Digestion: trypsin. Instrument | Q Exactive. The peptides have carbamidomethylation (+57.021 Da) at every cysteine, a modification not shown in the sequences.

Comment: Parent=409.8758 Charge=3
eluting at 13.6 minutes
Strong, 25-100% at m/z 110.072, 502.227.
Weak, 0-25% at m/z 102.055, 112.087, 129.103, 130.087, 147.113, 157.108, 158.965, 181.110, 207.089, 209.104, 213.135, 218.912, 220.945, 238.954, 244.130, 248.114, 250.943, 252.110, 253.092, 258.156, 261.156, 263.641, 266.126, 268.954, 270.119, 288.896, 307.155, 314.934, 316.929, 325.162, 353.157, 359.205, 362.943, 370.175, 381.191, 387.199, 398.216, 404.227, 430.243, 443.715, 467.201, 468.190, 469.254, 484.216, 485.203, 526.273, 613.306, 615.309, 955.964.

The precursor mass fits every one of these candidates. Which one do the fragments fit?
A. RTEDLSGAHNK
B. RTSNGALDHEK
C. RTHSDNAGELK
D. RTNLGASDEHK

Selected: A, RTEDLSGAHNK. A count of matched b and y ions gives 12 for A, 2 for B, 2 for C and 2 for D.

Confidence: almost certain, 99%
Annotated peaks:
502.23: b4
110.07: imm(H)
387.20: b3
613.31: y6
615.31: b5
485.20: b4-NH3
252.11: internal-HN
261.16: y2
526.27: y5
398.22: y3
353.16: internal-SGAH
129.10: y1-H2O
266.13: internal-GAH
258.16: b2
209.10: internal-AH
147.11: y1
484.22: b4-H2O
359.21: a3
307.16: y6 2+
381.19: y3-NH3
244.13: y2-NH3
263.64: y5 2+
469.25: y4
102.06: imm(E)
130.09: y1-NH3
370.18: b3-NH3
112.09: imm(R-NH3)
181.11: internal-AH-CO